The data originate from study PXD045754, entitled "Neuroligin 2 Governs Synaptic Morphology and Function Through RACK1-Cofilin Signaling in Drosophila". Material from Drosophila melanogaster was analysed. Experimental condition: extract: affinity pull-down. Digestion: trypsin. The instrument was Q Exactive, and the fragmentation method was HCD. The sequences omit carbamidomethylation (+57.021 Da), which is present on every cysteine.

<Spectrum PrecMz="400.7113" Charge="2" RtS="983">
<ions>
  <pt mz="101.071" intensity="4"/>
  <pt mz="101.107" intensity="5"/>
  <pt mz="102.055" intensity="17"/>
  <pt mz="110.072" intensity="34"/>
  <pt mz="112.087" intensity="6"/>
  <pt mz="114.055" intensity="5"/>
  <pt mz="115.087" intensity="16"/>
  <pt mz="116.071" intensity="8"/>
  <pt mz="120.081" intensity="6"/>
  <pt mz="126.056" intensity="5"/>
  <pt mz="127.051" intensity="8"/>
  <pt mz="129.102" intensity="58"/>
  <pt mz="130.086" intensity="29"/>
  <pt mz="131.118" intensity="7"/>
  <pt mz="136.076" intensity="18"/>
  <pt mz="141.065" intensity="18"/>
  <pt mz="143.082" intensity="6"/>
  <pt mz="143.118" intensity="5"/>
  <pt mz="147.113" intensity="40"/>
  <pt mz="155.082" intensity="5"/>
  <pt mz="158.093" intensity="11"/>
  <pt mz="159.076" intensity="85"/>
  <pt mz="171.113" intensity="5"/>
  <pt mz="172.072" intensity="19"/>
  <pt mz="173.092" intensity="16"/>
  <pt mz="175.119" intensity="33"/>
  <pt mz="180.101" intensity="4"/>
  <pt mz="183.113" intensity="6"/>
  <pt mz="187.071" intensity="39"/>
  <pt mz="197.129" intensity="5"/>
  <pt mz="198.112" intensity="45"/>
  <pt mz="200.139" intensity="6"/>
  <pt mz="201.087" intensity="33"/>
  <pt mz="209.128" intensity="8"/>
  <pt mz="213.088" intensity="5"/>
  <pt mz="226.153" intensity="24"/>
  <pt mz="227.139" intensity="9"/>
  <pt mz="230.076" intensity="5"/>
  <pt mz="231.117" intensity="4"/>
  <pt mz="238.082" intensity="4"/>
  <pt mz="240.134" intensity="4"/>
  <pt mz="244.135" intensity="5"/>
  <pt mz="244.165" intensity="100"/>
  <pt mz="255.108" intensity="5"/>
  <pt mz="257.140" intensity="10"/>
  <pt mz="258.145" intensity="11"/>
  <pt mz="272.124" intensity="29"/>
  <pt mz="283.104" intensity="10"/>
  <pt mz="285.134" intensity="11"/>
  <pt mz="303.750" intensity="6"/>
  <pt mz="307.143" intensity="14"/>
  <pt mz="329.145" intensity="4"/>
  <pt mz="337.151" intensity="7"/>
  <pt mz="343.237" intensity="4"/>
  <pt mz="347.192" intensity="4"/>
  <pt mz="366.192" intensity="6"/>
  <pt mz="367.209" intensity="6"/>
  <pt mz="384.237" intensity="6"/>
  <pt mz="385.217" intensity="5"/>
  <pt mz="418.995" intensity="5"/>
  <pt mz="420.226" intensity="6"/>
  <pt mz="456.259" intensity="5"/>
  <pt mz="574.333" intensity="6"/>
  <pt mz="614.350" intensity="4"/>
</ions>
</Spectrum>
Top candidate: DAAEAVPK - fairly high, 95%
Mods: none
Theoretical neutral mass: 799.4076 Da
Precursor mass error: +0.6 ppm
Matched intensity: 47%
Bond coverage: 4 of 7
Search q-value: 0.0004
Neutral mass: 799.408 Da
Residues whose order the peaks leave open: D1-A2, A3-A5
Fragment annotation:
y1	147.113
y2	244.165
y3	343.237
y6	614.350
b2	187.071
y1-H2O	129.102
y1-NH3	130.086
y2-H2O	226.153
y2-NH3	227.139
a2	159.076
AAE internal	272.124
imm. K	101.107
imm. E	102.055